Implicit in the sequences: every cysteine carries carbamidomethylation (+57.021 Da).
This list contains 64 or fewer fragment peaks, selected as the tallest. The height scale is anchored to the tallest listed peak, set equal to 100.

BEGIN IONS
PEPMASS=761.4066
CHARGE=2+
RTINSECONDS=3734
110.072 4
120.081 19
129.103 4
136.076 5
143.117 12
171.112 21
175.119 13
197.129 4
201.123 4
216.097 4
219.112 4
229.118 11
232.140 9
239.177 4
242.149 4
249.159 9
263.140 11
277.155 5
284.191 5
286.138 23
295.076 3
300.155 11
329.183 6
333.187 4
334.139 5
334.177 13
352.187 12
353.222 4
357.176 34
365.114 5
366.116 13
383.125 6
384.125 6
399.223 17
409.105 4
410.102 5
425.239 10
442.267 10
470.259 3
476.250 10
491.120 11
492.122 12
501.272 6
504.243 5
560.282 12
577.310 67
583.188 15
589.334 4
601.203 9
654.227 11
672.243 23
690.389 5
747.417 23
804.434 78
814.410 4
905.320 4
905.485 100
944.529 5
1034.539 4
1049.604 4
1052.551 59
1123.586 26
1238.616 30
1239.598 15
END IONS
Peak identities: 175.119 = y1+ +R, 232.140 = y2+ +G, 333.187 = y3+ +T, 577.310 = y5+ +PF, 690.389 = y6+ +L, 747.417 = y7+ +G, 804.434 = y8+ +G, 905.485 = y9+ +T, 1052.551 = y10+ +F, 1123.586 = y11+ +A, 1238.616 = y12+ +D, 171.112 = b2+ +LG, 399.223 = b4+ +LD, 470.259 = b5+ +A, 560.282 = y5-NH3+, 1034.539 = y10-H2O+, 814.410 = b9-H2O+, 143.117 = a2+, 442.267 = a5+, 201.123 = internal-LD-CO, 216.097 = internal-TGG, 219.112 = internal-AF, 229.118 = internal-LD, 286.138 = internal-GLD, 300.155 = internal-LDA, 329.183 = internal-TGGL, 334.139 = internal-DAF, 357.176 = internal-GLDA, 120.081 = imm F
Call: LGLDAFTGGLPFTGR
How sure: 99%
Runners-up: nothing close
Modified residues: none
Calculated mass: 1520.7987 Da
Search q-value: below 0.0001
Organism: Myxococcus xanthus

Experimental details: The sample analysed here came from Myxococcus xanthus DK 1622. The sample: strain: DK1622 derivative. The proteins had been digested by trypsin. The measurements were made on Q Exactive.